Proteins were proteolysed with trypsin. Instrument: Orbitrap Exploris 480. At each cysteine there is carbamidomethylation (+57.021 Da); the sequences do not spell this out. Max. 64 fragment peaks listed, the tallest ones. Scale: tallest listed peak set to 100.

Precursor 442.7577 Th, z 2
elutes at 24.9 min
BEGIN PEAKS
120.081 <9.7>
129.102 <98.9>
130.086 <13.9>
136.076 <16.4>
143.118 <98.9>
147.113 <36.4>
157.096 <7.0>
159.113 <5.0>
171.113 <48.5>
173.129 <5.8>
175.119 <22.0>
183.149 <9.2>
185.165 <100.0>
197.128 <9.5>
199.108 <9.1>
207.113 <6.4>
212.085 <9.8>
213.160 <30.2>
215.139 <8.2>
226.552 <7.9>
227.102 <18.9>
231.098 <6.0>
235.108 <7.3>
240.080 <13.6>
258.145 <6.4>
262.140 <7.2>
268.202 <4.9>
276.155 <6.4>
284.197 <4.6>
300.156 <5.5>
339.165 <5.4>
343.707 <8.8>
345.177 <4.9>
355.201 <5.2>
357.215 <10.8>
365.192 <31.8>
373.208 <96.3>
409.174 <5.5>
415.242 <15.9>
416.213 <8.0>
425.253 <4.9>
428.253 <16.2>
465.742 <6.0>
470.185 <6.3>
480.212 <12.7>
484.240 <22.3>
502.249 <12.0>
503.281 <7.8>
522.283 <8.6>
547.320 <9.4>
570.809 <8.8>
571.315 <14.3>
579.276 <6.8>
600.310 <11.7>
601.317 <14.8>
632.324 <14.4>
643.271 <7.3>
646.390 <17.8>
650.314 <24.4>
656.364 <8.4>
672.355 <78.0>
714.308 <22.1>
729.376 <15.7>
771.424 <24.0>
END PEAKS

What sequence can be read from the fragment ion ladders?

With m/z 442.7577 and charge 2+, the precursor has a neutral mass of 883.501 Da.

y series from the C-terminal end, starting value H2O + H+ (19.018):
y1 147.113: +128.095 = K
y2 276.155: +129.042 = E
y3 373.208: +97.053 = P
y4 502.249: +129.041 = E
y5 601.317: +99.068 = V
y6 672.355: +71.038 = A
y7 771.424: +99.069 = V
Last y ion to MH+: 113.08 = L/I

The b ladder begins at 1.007 (a proton) and is read from the N-terminus:
b2 213.160: +212.153 = a gap that could be L/I + V
b3 284.197: +71.037 = A

The peptide that matches is IVAVEPEK, with a calculated mass of 883.501 Da. The masses do not tell L from I, so that choice is not read from the ladders.

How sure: 0.99
Peak assignments:
m/z 129.102: y1-H2O
m/z 130.086: y1-NH3
m/z 147.113: y1
m/z 185.165: a2
m/z 213.160: b2
m/z 258.145: y2-H2O
m/z 276.155: y2
m/z 284.197: b3
m/z 300.156: int. AVE
m/z 355.201: y3-H2O
m/z 373.208: y3
m/z 484.240: y4-H2O
m/z 502.249: y4
m/z 601.317: y5
m/z 672.355: y6
m/z 771.424: y7
Further peaks fit a co-eluting peptide: AVAYAM[+15.9949]DK (2+), giving b2 171.113, y2 262.140, y3 409.174, y4 480.212, y5 643.271, y6 714.308